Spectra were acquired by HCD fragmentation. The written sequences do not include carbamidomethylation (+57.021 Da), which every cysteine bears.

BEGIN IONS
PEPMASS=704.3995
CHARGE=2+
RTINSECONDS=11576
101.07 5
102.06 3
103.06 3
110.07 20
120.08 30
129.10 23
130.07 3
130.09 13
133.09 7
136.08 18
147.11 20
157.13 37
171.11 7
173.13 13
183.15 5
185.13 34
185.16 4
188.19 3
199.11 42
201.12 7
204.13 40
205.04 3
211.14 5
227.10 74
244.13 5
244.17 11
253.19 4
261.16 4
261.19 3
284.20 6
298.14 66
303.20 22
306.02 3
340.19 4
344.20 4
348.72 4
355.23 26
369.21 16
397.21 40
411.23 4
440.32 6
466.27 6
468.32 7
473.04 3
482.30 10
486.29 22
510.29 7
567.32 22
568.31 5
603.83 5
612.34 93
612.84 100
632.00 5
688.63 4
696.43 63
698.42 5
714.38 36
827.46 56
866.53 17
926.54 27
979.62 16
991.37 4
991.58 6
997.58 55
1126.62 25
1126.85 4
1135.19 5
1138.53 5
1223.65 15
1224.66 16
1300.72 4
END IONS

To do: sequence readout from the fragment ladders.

With a charge of 2+, the precursor at m/z 704.3995 amounts to 1406.784 Da as a neutral molecule.

Starting from water plus a proton (19.018), the y series reads from the C-terminus:
y1 147.11: +128.09 = K
y2 204.13: +57.02 = G
y3 303.20: +99.07 = V
y4 466.27: +163.07 = Y
y5 567.32: +101.05 = T
y6 714.38: +147.06 = F
y7 827.46: +113.08 = L/I
y8 926.54: +99.08 = V
y9 997.58: +71.04 = A
y10 1126.62: +129.04 = E
y11 1223.65: +97.03 = P
The whole peptide (MH+) lies 184.14 above the last y ion, matching an unread stretch

b ladder as read from the N-terminus, with a proton (1.007) as the base:
b2 185.13: +184.12 = a gap that fits A + L/I (order open)
b4 411.23: +226.10 = a gap that fits E + P (order open)

Reading, N- to C-terminus: <gap 184.12>PEAVLFTYVGK (unresolved stretches are given as masses). Any L could be I.

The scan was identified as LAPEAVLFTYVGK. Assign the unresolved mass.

- LA: calculated 184.121, observed 184.12
Calculated mass 1406.781 Da; observed 1406.784 Da.

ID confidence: 0.99
Annotated peaks:
* 102.06 = imm(E)
* 120.08 = imm(F)
* 129.10 = y1-H2O
* 130.09 = y1-NH3
* 136.08 = imm(Y)
* 147.11 = y1
* 157.13 = a2
* 171.11 = AV internal
* 185.13 = b2
* 199.11 = PE-CO internal
* 204.13 = y2
* 227.10 = PE internal
* 261.16 = LF internal
* 284.20 = AVL internal
* 298.14 = APE internal
* 303.20 = y3
* 397.21 = PEAV internal
* 411.23 = b4
* 466.27 = y4
* 510.29 = PEAVL internal
* 567.32 = y5
* 603.83 = y11-NH3++
* 612.34 = y11++
* 612.84 = y11++ M+1
* 714.38 = y6
* 827.46 = y7
* 926.54 = y8
* 997.58 = y9
* 1126.62 = y10
* 1223.65 = y11
* 1224.66 = y11 M+1